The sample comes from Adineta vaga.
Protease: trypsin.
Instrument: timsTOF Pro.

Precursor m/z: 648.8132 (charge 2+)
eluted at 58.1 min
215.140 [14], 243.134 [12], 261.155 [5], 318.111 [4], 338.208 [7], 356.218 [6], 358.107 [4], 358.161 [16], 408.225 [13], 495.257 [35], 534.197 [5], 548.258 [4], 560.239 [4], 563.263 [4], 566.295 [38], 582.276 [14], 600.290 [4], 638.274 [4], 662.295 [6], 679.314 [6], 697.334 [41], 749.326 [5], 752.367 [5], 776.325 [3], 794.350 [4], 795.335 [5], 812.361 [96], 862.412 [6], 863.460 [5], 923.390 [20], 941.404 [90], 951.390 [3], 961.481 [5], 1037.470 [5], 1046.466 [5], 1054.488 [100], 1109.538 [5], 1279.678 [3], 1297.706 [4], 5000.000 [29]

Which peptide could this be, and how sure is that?
EILEDMASFNK
Confidence in the match: confident, 99%

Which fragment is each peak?
215.140 = a2+; 243.134 = b2+; 261.155 = y2+; 318.111 = internal DMA; 338.208 = b3-H2O+; 356.218 = b3+; 358.161 = internal LED; 408.225 = y3+; 495.257 = y4+; 566.295 = y5+; 582.276 = b5-H2O+; 600.290 = b5+; 697.334 = y6+; 794.350 = y7-H2O+; 795.335 = y7-NH3+; 812.361 = y7+; 923.390 = y8-H2O+; 941.404 = y8+; 1037.470 = y9-NH3+; 1054.488 = y9+